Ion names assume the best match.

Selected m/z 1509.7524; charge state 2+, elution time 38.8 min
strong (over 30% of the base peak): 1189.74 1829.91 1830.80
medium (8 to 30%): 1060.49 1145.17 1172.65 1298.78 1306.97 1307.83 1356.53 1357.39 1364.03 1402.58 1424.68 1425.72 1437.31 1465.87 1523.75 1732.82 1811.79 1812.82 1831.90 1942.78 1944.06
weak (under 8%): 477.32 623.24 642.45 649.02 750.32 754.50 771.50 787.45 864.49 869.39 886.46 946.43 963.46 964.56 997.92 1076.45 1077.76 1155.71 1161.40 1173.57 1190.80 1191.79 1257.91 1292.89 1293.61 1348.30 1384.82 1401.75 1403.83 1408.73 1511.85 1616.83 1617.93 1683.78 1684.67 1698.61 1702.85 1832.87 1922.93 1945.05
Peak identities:
477.32 b5+
642.45 y5+
754.50 y6-NH3+
771.50 y6+
864.49 b9+
869.39 y7-NH3+
886.46 y7+
946.43 b10-NH3+
963.46 b10+
1076.45 b11+
1172.65 y10+ or b12-NH3+
1189.74 b12+
1190.80 b12+ isotope
1402.58 y12+
1616.83 b16+
1617.93 b16+ isotope
1732.82 y15+
1811.79 y16-H2O+
1812.82 y16-H2O+ isotope
1829.91 y16+
1830.80 y16+ isotope
1942.78 y17+
What it could be:
1) GGKYAATSQVLLPSKDVMQGTDEHVVC(cam)K (prob. 99%)
Modified residues: carbamidomethylation on C27
Elemental formula: C129H212N36O43S2
Share of listed intensity explained: 51%
Backbone bonds with an ion: 10 of 27
Organism: Homo sapiens
Neutral mass: 3017.490 Da
Order not shown by the fragments: G1-A5, A6-Q9, S14-D16, V17-T21, H24-K28

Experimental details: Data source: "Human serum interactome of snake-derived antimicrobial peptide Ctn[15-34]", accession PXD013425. Taxonomy: Homo sapiens. Digest: trypsin. The measurements used LTQ Orbitrap Velos as the mass spectrometer and CID for fragmentation. Low-resolution MS/MS; allow 0.5 m/z on fragment masses.